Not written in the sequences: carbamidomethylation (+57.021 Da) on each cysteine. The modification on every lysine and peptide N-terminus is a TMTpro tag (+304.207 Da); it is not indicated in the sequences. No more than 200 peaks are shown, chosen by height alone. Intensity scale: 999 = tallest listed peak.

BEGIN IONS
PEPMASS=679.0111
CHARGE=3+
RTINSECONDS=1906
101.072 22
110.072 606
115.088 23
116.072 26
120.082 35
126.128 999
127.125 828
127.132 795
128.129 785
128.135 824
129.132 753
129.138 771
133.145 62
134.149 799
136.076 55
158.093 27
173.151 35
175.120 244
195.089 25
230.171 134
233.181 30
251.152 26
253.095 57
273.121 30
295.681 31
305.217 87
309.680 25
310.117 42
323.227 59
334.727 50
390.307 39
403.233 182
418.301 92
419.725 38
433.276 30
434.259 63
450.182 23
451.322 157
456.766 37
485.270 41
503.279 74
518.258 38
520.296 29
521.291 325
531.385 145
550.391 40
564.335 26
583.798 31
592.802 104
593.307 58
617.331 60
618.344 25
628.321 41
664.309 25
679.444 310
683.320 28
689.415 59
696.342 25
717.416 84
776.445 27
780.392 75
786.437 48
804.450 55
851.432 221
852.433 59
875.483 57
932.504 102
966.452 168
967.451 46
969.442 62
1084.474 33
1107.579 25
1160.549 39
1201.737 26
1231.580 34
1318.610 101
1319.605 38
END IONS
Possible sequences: {"ESPVSAGHDAYVDLDR": "99%"}
Modifications: only the fixed ones | Formula: C81[13C]7H136N22[15N]2O31 | Precursor error: +6.7 ppm | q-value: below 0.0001 | Order taken from the database: L14-D15
Annotated peaks: 175.120 y1, 403.233 y3, 518.258 y4, 617.331 y5, 780.392 y6, 851.432 y7, 966.452 y8, 1160.549 y10, 1231.580 y11, 1318.610 y12, 434.259 b1, 521.291 b2, 618.344 b3, 717.416 b4, 804.450 b5, 875.483 b6, 932.504 b7, 592.802 b9++, 628.321 b10++, 158.093 y1-NH3, 273.121 y2-NH3, 503.279 b2-H2O, 786.437 b5-H2O, 583.798 b9-H2O++, 689.415 a4, 195.089 internal GH, 253.095 internal HD, 310.117 internal GHD, 110.072 Imm-H, 136.076 Imm-Y, 305.217 tag ion, 126.128 reporter, 127.125 reporter, 127.132 reporter, 128.129 reporter, 128.135 reporter, 129.132 reporter, 129.138 reporter, 133.145 reporter, 134.149 reporter, 593.307 b9++ 13C, 852.433 y7 13C, 967.451 y8 13C, 1319.605 y12 13C

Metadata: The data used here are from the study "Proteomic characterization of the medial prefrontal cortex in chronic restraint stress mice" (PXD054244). The analysed material came from Mus musculus. Conditions of this sample: material: medial prefrontal cortex. Cleaved with trypsin. Recorded on Orbitrap Fusion Lumos.